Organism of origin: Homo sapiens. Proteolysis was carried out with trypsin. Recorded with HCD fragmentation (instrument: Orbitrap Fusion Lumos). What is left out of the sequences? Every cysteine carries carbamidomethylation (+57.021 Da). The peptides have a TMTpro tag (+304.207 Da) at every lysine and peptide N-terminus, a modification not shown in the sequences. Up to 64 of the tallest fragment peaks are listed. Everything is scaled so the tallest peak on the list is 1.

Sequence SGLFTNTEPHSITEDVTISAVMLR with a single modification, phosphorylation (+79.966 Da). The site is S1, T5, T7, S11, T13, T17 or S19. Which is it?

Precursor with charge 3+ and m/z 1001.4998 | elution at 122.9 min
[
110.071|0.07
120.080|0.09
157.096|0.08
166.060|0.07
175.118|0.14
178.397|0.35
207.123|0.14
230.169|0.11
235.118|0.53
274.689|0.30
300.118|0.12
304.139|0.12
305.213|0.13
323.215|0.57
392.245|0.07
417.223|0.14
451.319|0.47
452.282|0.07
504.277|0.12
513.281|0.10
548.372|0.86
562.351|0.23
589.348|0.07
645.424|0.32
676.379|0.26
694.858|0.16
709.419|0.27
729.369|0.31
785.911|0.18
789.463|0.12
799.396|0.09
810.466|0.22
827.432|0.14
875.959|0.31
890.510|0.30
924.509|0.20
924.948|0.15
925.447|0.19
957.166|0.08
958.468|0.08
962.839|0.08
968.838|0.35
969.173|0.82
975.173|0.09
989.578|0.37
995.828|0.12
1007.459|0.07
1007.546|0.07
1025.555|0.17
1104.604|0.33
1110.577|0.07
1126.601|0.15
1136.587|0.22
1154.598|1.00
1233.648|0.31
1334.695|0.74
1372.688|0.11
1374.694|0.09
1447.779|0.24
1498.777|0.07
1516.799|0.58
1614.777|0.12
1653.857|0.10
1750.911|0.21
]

Ion(s) y12 at 1334.695 and y13 at 1447.779: match for S11, no match for T13. Supporting ion data: b10^2 at 694.858, b7 at 1025.555 and b8 at 1154.598. Fit: S11, not T7. A modification at S11 accounts for b5 at 810.466, b6 at 924.509 and b8 at 1154.598, whereas one at T5 does not. Site: S11. Peptide: SGLFTNTEPHS(ph)ITEDVTISAVMLR.

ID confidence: 99%
Assigned peaks: 110.071 is Imm-H | 120.080 is Imm-F | 175.118 is y1 | 207.123 is int(PH-CO) | 235.118 is int(PH) | 305.213 is cleaved tag | 392.245 is b1 | 562.351 is b3 | 589.348 is y5 | 676.379 is y6 | 694.858 is b10^2 | 709.419 is b4 | 729.369 is b11-H3PO4^2 | 785.911 is b12-H3PO4^2 | 789.463 is y7 | 810.466 is b5 | 827.432 is y15-H3PO4^2 | 875.959 is y16-H3PO4^2 | 890.510 is y8 | 924.509 is b6 | 924.948 is y16^2 | 925.447 is y16^2 iso1 | 958.468 is b15-H3PO4^2 | 968.838 is p-H3PO4^3 | 969.173 is p-H3PO4^3 iso1 | 989.578 is y9 | 995.828 is p-NH3^3 | 1007.459 is b15^2 | 1007.546 is b7-H2O | 1025.555 is b7 | 1104.604 is y10 | 1126.601 is a8 | 1136.587 is b8-H2O | 1154.598 is b8 | 1233.648 is y11 | 1334.695 is y12 | 1447.779 is y13 | 1516.799 is y14-H3PO4 | 1614.777 is y14 | 1653.857 is y15-H3PO4 | 1750.911 is y16-H3PO4